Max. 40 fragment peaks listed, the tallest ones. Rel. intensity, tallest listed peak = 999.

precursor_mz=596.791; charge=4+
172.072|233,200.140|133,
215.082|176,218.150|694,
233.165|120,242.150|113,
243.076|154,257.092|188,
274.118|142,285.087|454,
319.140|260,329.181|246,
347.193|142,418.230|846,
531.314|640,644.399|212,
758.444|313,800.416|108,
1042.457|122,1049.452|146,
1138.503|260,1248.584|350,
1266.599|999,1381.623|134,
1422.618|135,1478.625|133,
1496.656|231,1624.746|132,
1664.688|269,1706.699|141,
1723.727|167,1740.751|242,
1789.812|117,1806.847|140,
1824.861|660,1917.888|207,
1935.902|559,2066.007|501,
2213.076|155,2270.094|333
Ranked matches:
* NGFIQSLKDDPSQSANLLAEAK with a calcium ion in place of two protons (+37.947 Da) (unlocalised), probability 0.90
Protein match: Immunoglobulin G-binding protein A (spa, P38507) | Protein's organism: Staphylococcus aureus
What each peak is: 218.15 y2, 347.19 y3, 418.23 y4, 531.31 y5, 644.40 y6, 758.44 y7, 1381.62 y13, 1496.66 y14, 1624.75 y15, 1824.86 y17, 2066.01 y19, 2213.08 y20, 2270.09 y21, 172.07 b2, 319.14 b3, 1740.75 b16, 200.14 y2-H2O, 329.18 y3-H2O, 1806.85 y17-H2O, 1935.90 y18-NH3, 1723.73 b16-NH3, 242.15 int. IQ

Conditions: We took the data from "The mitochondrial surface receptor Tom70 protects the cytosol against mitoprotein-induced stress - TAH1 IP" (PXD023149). The sample is from Saccharomyces cerevisiae. Experimental condition: material: cell lysate; extract: GFP-Trap immunoprecipitate. Protease: trypsin. Instrument: Q Exactive HF. Fragment peaks have been charge-reduced to 1+ wherever their charge could be determined.